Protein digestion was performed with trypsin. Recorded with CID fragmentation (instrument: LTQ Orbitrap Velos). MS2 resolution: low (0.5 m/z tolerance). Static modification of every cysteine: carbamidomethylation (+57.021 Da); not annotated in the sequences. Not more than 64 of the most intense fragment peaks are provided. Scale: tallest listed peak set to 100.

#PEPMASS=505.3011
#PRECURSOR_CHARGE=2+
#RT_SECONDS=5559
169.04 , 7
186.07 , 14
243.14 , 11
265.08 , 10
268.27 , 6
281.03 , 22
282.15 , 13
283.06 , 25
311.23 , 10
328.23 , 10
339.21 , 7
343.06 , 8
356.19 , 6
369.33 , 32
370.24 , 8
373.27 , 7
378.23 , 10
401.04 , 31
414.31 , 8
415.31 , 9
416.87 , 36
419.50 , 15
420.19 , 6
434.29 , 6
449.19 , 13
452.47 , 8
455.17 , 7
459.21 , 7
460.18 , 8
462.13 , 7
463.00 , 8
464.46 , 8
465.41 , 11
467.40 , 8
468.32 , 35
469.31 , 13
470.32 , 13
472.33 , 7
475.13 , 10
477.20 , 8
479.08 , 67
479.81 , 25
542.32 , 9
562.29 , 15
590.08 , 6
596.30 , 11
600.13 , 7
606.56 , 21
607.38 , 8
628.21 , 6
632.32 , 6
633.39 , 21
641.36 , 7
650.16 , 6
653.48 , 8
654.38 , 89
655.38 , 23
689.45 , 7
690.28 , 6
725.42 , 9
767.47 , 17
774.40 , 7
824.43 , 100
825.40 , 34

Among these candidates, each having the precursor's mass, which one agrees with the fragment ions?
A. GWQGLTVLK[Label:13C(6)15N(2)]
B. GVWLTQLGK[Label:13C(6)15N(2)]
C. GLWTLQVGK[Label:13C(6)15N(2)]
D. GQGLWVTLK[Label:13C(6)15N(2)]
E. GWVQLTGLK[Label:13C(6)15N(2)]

Choice D, GQGLWVTLK[Label:13C(6)15N(2)]. The b and y ions that match come to 4 for A, 2 for B, 4 for C, 12 for D and 3 for E.

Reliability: 99%
Fragment ions: y2 at 268.27, y3 at 369.33, y4 at 468.32, y5 at 654.38, y6 at 767.47, y7 at 824.43, b2 at 186.07, b3 at 243.14, b4 at 356.19, b5 at 542.32, b6 at 641.36, b2-NH3 at 169.04, b4-NH3 at 339.21, b7-NH3 at 725.42, y3 M+1 at 370.24, y4 M+1 at 469.31, y5 M+1 at 655.38, y7 M+1 at 825.40